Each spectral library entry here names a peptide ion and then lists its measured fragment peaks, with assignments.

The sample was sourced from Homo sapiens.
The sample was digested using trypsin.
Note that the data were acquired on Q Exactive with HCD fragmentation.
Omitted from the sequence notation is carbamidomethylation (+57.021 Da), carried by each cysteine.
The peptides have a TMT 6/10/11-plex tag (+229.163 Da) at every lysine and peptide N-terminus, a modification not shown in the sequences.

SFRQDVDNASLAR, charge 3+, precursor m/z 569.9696
158.09 33 = y1-NH3,
175.12 99 = y1,
201.12 38 = int. SL,
229.12 19,
229.13 13 = y2-NH3,
230.17 36 = whole tag,
246.16 13 = y2,
310.69 20 = b3 2+,
317.20 18 = b1,
358.23 16,
359.24 13 = y3,
371.24 23,
383.72 13,
396.24 29,
432.23 100 = b5 2+,
443.77 14,
445.30 14,
446.27 19 = y4,
464.27 28 = b2,
486.27 12,
517.31 23 = y5,
539.28 74 = b7 2+,
596.30 70 = b8 2+,
603.34 40 = b3-NH3,
617.82 18,
631.35 68 = y6,
631.82 24 = b9 2+,
661.34 17,
666.33 35 = b10-H2O 2+,
675.34 39 = b10 2+,
686.35 13,
707.37 19,
707.86 21,
746.38 33 = y7,
767.39 13 = b12 2+,
772.39 12,
776.39 34,
845.45 45 = y8,
846.43 34 = b5-NH3,
960.48 13 = y9
Match probability: 0.99